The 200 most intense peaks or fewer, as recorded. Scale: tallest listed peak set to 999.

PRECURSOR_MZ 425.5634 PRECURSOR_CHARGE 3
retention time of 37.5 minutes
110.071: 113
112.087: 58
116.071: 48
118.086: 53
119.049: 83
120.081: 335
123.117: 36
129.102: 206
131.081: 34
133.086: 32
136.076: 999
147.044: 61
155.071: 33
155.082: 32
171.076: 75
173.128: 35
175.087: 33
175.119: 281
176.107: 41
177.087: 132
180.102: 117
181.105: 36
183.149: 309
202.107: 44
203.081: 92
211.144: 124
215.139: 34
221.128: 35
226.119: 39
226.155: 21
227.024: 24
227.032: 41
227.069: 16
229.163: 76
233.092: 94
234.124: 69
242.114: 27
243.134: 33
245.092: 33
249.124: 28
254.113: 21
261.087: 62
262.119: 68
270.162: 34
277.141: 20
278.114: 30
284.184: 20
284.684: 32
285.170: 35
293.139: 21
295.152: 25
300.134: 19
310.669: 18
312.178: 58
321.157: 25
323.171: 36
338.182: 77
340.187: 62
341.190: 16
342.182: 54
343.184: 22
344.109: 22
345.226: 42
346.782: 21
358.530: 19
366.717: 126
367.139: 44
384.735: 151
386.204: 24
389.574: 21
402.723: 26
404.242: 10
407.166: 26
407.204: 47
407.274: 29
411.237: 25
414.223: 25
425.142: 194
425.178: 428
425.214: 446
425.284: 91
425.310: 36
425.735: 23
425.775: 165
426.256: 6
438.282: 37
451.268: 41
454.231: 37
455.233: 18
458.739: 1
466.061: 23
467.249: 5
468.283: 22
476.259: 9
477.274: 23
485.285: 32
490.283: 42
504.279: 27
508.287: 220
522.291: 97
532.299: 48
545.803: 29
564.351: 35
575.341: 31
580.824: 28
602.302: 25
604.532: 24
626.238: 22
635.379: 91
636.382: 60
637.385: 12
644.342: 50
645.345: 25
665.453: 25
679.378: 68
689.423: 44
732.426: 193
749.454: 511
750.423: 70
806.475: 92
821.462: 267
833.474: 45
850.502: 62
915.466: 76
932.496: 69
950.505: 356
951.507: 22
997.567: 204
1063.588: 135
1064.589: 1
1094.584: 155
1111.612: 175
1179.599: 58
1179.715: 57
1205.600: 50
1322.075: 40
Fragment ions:
175.119 → y1 +R
312.178 → y2 +H
468.283 → y3 +R
270.162 → y4^2 +A
749.454 → y6 +PL
850.502 → y7 +T
997.567 → y8 +F
1111.612 → y9 +N
278.114 → b2 +YN
295.152 → y2-NH3
522.291 → y4-NH3
635.379 → y5-NH3
732.426 → y6-NH3
366.717 → y6-NH3^2
833.474 → y7-NH3
490.283 → y8-H2O^2
1094.584 → y9-NH3
261.087 → b2-NH3
221.128 → internal FT-CO
234.124 → internal NF-CO
249.124 → internal FT
262.119 → internal NF
438.282 → internal PLAR
575.341 → internal PLARH
110.071 → imm(H)
112.087 → imm(R-NH3)
120.081 → imm(F)
136.076 → imm(Y)
Interpretation: YNFTPLARHR
Match confidence: 99%
Formula: C58H87N19O14 | Share of listed intensity explained: 37% | Backbone bonds with an ion: 8 of 9 | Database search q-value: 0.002 | From protein: General transcription factor IIF subunit 1 (GTF2F1, P35269) | Observed mass: 1273.668 Da | Order not fixed by the main ion series: P5-L6
Apparently also in the isolation window: LPIEANKYRVA [z=3] - b2 211.144, y3 345.226, y4 508.287, y5 636.382, y6 750.423, y7 821.462, y8 950.505, y9 1063.588

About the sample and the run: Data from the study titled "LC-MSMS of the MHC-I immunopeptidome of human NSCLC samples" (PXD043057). Sample source (organism): Homo sapiens. No protease was added before measurement. Run on orbitrap.